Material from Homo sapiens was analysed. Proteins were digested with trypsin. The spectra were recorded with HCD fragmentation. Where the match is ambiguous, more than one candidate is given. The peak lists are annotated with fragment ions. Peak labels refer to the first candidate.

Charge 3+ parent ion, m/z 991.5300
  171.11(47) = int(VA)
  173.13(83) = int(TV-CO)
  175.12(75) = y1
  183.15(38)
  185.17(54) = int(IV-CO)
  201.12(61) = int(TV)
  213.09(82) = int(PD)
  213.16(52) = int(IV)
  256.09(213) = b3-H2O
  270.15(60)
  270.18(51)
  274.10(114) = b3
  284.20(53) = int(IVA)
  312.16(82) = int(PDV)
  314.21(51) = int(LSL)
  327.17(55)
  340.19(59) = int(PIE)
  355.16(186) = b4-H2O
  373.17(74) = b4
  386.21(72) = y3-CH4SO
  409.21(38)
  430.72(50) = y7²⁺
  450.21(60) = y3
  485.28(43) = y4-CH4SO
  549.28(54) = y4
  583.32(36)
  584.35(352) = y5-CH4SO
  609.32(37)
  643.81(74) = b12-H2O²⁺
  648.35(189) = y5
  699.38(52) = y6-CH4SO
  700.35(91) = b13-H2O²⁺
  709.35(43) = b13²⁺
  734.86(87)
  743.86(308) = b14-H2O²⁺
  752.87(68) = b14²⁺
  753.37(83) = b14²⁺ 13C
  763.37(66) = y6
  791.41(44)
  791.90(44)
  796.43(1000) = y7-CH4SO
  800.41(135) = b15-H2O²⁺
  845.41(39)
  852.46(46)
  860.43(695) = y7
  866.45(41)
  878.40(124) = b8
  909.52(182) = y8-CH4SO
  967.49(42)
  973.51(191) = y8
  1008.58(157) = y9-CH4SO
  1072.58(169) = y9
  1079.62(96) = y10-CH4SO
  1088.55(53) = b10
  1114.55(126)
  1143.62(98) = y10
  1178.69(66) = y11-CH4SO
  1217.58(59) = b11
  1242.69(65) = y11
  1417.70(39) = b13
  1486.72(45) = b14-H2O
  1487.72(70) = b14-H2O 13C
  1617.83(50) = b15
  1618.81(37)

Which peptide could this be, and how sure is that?
- DGTVFDSRPIESLSLIVAVIPDVVQM[+15.9949]R: 99%

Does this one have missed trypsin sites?
It has none.

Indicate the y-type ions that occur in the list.
y1, y3, y4, y5, y6, y7, y8, y9, y10 and y11.

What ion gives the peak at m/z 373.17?
Peak at m/z 373.17, assigned b4: the first 4 residues (DGTV), charge 1+.

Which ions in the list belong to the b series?
b3, b4, b8, b10, b11, b13, b14 and b15.